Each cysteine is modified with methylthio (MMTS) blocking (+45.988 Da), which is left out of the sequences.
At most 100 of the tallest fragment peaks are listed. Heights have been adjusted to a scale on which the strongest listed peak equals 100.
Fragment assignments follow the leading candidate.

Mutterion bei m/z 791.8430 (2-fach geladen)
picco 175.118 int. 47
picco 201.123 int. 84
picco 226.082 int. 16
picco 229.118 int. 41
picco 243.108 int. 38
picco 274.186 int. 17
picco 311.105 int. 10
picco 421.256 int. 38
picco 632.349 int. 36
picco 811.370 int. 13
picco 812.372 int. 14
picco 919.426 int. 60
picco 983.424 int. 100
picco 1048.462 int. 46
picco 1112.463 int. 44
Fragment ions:
m/z 175.118: y1
m/z 274.186: y2
m/z 421.256: y3
m/z 811.370: y6
m/z 983.424: y8
m/z 1112.463: y9
m/z 229.118: b2
m/z 632.349: y5-64
m/z 919.426: y8-64
m/z 1048.462: y9-64
m/z 201.123: a2
m/z 243.108: int NQ
Best match: DLNQEGDDQM[Oxidation]FVR
Confidence: 0.99
Other candidates: -
PTMs: oxidation on M10
Chemical formula: C64H99N19O26S
Calculated monoisotopic mass: 1581.6729 Da
Precursor error: -0.9 ppm
Cleavages seen: 7 of 12
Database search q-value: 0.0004
Source protein: Guanine nucleotide-binding protein alpha-1 subunit (GPA1, P08539)
Protein's organism: Saccharomyces cerevisiae
Order taken from the database: D1-L2, N3-Q4, G6-D7, D8-M10

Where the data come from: Sample organism: Saccharomyces cerevisiae. Recorded for this sample: material: whole cell lysate, affinity pulldown eluate; medium: YPD; time: mid-exponential phase. Digestion enzyme: trypsin. Analysis was carried out on Q Exactive.